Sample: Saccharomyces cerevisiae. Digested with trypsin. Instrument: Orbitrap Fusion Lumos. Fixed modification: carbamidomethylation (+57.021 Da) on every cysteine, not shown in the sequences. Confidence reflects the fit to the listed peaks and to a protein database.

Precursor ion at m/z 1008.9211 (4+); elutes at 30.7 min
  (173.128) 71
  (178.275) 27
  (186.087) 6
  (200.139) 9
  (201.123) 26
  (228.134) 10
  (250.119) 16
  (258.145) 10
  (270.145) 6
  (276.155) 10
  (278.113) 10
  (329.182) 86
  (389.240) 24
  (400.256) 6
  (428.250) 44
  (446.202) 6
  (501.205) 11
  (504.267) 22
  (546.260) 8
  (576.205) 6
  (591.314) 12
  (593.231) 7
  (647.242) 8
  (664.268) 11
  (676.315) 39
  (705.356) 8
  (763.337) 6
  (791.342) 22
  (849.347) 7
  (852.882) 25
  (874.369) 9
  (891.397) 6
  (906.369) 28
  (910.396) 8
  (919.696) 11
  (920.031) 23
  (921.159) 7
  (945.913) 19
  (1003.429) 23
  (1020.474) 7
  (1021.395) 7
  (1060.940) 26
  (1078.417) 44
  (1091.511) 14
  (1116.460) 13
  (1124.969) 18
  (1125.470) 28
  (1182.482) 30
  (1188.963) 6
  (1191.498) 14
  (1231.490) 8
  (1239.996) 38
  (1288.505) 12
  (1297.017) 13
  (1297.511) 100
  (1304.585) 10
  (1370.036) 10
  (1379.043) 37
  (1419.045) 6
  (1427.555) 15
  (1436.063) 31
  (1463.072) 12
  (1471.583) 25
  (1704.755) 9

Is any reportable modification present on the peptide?
Yes, this peptide carries deamidation on N14.

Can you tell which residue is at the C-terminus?
K, that is, lysine.

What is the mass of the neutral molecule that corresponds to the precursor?
Taking the proton mass 1.00728 off the m/z and then multiplying by 4 gives 4031.655 Da.

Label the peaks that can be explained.
y2 +EK = 276.155, y3 +L = 389.240, y4 +D = 504.267, y6 +GD = 676.315, y7 +D = 791.342, y8 +D = 906.369, y9 +D = 1021.395, y10 +G = 1078.417, y11 +L = 1191.498, y12 +L = 1304.585, y15 +ERD = 1704.755, y15++ = 852.882, y16++ +D = 910.396, y17++ +A = 945.913, y18++ +D = 1003.429, y19++ +D = 1060.940, y20++ +Q = 1124.969, y21++ +D = 1182.482, y22++ +D = 1239.996, y23++ +N(deam) = 1297.511, y24++ +Y = 1379.043, y24+++ = 919.696, y25++ +N = 1436.063, y26++ +A = 1471.583, b2 +SI = 201.123, b3 +Q = 329.182, b4 +V = 428.250, b5 +Y = 591.314, b6 +N = 705.356, b9 +SNN = 1020.474, b10 +A = 1091.511, y2-H2O = 258.145, y20-NH3++ = 1116.460, y22-NH3++ = 1231.490, y23-H2O++ = 1288.505, y24-H2O++ = 1370.036, y25-NH3++ = 1427.555, y26-NH3++ = 1463.072, a2 = 173.128, a4 = 400.256, internal NA = 186.087, internal QV-CO = 200.139, internal QV = 228.134, internal YN-CO = 250.119, internal YN = 278.113, y24+++ 13C = 920.031, y20++ 13C = 1125.470

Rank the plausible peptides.
SIQVYNSNNAANYN(deam)DDQDDADERDLLGDDDGDDLEK (85%); else SIQVYNSNNAAN(deam)YNDDQDDADERDLLGDDDGDDLEK (10%)
Same sequence; the site is what is uncertain.

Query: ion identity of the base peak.
m/z 1297.511 is due to y23++, that is, the last 23 residues (NDDQDDADERDLLGDDDGDDLEK), charge 2+.

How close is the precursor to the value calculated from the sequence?
m/z (calc) = 1008.9207; error = +0.4 ppm.